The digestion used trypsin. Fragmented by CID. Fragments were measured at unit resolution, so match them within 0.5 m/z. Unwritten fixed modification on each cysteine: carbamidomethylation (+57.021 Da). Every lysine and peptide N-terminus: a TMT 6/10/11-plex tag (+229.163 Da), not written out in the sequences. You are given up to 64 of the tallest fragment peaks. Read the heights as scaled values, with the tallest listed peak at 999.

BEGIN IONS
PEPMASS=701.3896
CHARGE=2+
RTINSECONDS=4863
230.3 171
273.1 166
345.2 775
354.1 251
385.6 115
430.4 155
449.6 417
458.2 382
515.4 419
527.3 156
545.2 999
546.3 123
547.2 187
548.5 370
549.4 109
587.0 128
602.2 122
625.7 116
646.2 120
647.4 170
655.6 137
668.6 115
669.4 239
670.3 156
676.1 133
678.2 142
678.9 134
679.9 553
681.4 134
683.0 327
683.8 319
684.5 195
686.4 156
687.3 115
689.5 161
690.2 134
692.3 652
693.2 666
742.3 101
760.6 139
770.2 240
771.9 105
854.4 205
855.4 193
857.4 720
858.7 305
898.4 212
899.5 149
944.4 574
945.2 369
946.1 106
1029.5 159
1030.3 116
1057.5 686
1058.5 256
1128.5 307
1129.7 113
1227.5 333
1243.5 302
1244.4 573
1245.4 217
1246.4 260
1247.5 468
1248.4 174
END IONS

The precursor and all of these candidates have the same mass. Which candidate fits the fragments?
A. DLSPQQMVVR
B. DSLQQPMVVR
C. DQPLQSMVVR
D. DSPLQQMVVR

A, DLSPQQMVVR. Compare the matched b and y ions: 12 for A, 8 for B, 7 for C and 8 for D.

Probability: 99%
Fragment matches: b3 at 545.2, b1 at 345.2, y7 at 857.4, y9 at 1057.5, p-H2O^2 at 692.3, y8 at 944.4, b2 at 458.2, y8 M+1 at 945.2, b9 at 1227.5, b8 at 1128.5, y9 M+1 at 1058.5, b5 at 770.2, b6 at 898.4, b7 at 1029.5, b3-H2O at 527.3, b6 M+1 at 899.5, b3 M+1 at 546.3, b7 M+1 at 1030.3, a5 or y6-H2O at 742.3